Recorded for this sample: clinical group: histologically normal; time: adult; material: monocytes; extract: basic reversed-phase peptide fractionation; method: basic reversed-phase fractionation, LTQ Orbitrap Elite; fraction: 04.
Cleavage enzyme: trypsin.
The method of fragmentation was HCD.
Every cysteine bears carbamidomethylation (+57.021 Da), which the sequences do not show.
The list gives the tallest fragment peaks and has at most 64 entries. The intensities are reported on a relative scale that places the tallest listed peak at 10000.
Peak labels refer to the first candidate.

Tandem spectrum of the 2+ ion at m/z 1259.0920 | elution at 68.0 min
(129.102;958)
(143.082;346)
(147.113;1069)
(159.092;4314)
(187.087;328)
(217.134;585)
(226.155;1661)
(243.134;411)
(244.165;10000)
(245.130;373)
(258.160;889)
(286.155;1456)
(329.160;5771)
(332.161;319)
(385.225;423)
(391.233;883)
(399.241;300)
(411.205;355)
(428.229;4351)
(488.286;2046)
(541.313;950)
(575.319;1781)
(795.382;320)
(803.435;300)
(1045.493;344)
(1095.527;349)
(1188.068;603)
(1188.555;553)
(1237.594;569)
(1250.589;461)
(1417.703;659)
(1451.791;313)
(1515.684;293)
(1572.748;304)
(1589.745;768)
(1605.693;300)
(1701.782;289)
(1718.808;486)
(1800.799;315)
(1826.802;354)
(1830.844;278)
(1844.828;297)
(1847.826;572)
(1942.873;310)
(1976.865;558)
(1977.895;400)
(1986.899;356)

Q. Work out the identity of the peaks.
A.
  147.11 y_1 +K
  244.17 y_2 +P
  391.23 y_3 +F
  488.29 y_4 +P
  575.32 y_5 +S
  803.44 y_7 +EV
  1417.70 y_12
  1589.75 y_14 +GD
  795.38 y_14^2+
  1718.81 y_15 +E
  1847.83 y_16 +E
  1976.87 y_17 +E
  1045.49 y_18^2+ +L
  1188.07 y_20^2+ +WV
  143.08 b_1 +[Carbamyl]-V
  329.16 b_2 +W
  428.23 b_3 +V
  541.31 b_4 +L
  1942.87 b_16
  129.10 y_1-H2O
  226.16 y_2-H2O
  1515.68 y_13-NH3
  1701.78 y_15-NH3
  1250.59 precursor-NH3^2+
  217.13 int(PF-CO)
  243.13 int(LE)
  245.13 int(PF)
  258.16 int(WV-CO)
  286.16 int(WV)
  332.16 int(SPF)
  399.24 int(WVL)
  159.09 W immonium

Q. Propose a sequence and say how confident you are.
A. [Carbamyl]-VWVLEEEGDEEREAEVSPFPK 99%

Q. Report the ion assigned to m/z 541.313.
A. The ion b_4 gives the peak at m/z 541.313; it corresponds to the first 4 residues (VWVL), charge 1+.

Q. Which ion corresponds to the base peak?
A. m/z 244.165 is assigned as y_2, that is, the last 2 residues (PK), charge 1+.

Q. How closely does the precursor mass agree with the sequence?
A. By calculation the m/z is 1259.0926, which means an error of -0.5 ppm.